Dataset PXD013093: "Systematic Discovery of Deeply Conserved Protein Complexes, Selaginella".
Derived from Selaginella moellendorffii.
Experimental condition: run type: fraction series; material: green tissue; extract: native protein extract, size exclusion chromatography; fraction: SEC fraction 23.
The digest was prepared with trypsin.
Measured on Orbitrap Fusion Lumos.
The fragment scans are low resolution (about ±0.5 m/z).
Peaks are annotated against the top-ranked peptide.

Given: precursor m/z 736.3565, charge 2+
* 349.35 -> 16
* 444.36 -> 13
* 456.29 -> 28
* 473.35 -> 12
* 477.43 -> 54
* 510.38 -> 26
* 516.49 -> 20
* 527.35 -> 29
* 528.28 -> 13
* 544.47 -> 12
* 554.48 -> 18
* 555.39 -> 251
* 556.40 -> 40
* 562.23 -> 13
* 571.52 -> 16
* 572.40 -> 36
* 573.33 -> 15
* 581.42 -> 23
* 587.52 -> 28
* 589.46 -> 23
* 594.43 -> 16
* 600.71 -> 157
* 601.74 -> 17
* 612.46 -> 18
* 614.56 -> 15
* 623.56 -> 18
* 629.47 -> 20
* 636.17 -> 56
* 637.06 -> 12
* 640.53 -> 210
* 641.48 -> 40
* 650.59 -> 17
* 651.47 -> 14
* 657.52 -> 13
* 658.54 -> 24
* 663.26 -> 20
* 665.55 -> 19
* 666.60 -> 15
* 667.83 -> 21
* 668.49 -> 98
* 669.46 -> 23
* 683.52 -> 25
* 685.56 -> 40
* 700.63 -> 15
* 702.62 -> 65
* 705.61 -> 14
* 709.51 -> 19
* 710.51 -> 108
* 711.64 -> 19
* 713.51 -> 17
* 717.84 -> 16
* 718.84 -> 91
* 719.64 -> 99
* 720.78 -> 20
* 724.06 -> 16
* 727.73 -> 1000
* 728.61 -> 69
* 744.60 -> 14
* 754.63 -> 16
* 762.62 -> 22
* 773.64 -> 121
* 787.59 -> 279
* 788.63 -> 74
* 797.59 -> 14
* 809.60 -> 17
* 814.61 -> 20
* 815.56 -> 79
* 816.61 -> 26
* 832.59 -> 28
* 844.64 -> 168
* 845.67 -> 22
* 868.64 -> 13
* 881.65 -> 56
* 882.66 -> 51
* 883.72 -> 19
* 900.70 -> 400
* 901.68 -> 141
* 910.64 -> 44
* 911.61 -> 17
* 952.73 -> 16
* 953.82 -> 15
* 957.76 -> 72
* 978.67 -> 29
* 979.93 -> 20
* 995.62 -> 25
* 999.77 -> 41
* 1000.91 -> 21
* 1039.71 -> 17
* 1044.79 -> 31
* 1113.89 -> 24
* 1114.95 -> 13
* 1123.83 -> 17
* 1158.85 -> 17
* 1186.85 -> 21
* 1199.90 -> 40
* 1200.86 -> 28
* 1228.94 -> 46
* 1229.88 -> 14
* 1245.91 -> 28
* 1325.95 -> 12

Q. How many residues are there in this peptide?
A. Peptide length = 12 residues.

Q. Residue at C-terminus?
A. K, that is, lysine.

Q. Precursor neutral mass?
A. It is 1470.698 Da, since (m/z − 1.00728) × 2 gives that value.

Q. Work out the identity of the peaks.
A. 477.43 [y4] | 640.53 [y5] | 787.59 [y6] | 900.70 [y7] | 999.77 [y8] | 1113.89 [y9] | 1228.94 [y10] | 572.40 [b5] | 685.56 [b6] | 832.59 [b7] | 995.62 [b8] | 456.29 [b4-NH3] | 555.39 [b5-NH3] | 668.49 [b6-NH3] | 815.56 [b7-NH3] | 978.67 [b8-NH3] | 727.73 [prec-H2O++] | 556.40 [b5-NH3 13C] | 573.33 [b5 13C] | 641.48 [y5 13C] | 669.46 [b6-NH3 13C] | 788.63 [y6 13C] | 816.61 [b7-NH3 13C] | 901.68 [y7 13C] | 1000.91 [y8 13C] | 1114.95 [y9 13C] | 1229.88 [y10 13C]

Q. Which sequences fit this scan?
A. QDDNVLFYQTTK
Confidence in the match: near certain, 99%

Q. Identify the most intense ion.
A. It is prec-H2O++ at m/z 727.73: the whole peptide after loss of water.

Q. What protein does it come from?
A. Protein disulfide-isomerase (SELMODRAFT_422791, D8SJJ7), residues 223 to 234; number of other genes with the same peptide: 1.

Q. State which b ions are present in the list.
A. b5, b6, b7 and b8.

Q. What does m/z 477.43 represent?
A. The m/z 477.43 peak is y4, meaning the last 4 residues (QTTK), charge 1+.